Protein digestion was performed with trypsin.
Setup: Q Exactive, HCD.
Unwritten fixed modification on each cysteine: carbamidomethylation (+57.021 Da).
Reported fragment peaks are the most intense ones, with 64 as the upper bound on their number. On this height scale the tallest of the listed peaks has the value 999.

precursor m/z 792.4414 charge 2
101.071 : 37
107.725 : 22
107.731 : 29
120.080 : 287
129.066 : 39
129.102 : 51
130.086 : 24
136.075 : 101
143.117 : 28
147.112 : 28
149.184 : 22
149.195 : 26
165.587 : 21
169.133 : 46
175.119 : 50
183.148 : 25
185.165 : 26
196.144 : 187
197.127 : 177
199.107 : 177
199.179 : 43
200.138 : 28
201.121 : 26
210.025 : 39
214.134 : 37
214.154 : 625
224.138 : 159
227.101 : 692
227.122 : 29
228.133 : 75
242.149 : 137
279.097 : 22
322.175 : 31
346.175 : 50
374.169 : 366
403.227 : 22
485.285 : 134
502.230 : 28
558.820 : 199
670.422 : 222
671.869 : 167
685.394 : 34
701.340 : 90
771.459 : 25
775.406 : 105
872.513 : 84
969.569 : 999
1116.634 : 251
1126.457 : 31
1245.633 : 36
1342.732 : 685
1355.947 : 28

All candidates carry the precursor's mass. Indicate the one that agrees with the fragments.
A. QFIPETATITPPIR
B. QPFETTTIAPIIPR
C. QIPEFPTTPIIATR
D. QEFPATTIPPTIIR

C, namely QIPEFPTTPIIATR.

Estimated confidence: very strong, 99%
Fragment annotation:
101.071 → a1
120.080 → F immonium
175.119 → y1
199.107 → int. PT
214.154 → a2
224.138 → b2-18
227.101 → int. PE
242.149 → b2
322.175 → b3-17
346.175 → int. FPT
374.169 → int. PEF
485.285 → y9^2
558.820 → y10^2
670.422 → y6
671.869 → y12^2
771.459 → y7
872.513 → y8
969.569 → y9
1116.634 → y10
1342.732 → y12